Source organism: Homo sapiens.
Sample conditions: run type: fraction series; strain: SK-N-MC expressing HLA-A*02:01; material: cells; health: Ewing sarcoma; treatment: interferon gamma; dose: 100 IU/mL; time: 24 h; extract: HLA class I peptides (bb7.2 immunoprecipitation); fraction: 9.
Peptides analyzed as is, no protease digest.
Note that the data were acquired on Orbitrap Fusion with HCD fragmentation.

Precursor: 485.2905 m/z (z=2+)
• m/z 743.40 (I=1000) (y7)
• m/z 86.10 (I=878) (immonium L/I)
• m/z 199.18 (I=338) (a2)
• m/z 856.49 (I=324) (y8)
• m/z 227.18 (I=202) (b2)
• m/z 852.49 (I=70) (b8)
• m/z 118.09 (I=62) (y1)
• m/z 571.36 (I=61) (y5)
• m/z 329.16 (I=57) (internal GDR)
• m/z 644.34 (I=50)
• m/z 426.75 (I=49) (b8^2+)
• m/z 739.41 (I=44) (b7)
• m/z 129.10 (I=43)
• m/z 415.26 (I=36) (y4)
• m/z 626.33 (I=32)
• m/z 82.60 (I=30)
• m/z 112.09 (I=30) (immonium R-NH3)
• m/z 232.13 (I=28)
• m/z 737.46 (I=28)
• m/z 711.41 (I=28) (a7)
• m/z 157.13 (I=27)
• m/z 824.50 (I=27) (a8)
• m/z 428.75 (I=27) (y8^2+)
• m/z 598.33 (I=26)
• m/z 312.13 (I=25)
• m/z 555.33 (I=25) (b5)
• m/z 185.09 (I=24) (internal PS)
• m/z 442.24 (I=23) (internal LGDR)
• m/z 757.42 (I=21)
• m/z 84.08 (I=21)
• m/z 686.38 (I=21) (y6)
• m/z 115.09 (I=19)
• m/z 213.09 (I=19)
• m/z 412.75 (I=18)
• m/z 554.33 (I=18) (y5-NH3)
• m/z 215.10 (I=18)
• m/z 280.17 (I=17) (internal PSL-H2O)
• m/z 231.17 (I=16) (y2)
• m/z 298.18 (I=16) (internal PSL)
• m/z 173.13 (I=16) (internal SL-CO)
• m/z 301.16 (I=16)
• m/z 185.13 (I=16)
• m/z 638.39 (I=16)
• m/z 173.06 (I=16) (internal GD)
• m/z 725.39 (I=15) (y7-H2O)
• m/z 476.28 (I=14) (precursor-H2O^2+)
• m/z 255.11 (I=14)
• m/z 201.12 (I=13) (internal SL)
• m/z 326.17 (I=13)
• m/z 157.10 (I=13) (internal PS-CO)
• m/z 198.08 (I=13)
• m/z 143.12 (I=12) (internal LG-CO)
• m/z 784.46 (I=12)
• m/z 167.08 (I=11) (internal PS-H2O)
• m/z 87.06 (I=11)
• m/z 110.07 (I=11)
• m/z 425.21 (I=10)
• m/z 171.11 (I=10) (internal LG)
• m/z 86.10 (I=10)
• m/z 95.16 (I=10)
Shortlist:
1) ILGDRPSLV [almost certain]
PTMs: none; Monoisotopic mass: 968.5655 Da; Precursor mass error: +1.0 ppm; Share of listed intensity explained: 86%; Bonds covered: 7 of 8; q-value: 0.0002; Precursor neutral mass: 968.566 Da; Residues the ladder does not order: P6-S7